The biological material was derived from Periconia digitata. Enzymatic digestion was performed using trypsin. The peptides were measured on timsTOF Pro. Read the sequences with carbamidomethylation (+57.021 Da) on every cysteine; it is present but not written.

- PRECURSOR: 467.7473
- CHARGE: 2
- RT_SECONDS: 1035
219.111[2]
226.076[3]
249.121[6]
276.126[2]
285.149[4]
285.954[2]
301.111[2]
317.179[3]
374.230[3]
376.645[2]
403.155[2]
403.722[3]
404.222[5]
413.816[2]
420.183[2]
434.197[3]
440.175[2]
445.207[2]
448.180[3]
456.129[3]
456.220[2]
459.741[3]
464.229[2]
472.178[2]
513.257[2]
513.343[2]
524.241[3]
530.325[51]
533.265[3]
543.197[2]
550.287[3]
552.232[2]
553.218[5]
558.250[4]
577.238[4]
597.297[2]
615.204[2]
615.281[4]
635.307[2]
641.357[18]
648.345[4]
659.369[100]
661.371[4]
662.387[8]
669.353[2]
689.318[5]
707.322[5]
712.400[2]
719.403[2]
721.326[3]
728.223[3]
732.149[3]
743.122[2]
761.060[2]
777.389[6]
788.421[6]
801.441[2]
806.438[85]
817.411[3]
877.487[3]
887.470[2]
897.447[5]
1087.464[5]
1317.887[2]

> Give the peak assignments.
y(5) = 530.325, y(6) +E = 659.369, y(7) +F = 806.438, y(7) 2+ = 403.722, y(8) +A = 877.487, b(7) = 689.318, y(6)-H2O = 641.357, y(7)-H2O = 788.421, int. AF = 219.111, int. EGN = 301.111, int. FEGN = 448.180

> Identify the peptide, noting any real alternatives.
GAFEGNLVK
Estimated probability: 99%

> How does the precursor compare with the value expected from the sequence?
The calculated m/z is 467.7533, so the error is -12.8 ppm.

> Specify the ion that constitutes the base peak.
The peak at m/z 659.369 comes from y(6), that is, the last 6 residues (EGNLVK), charge 1+.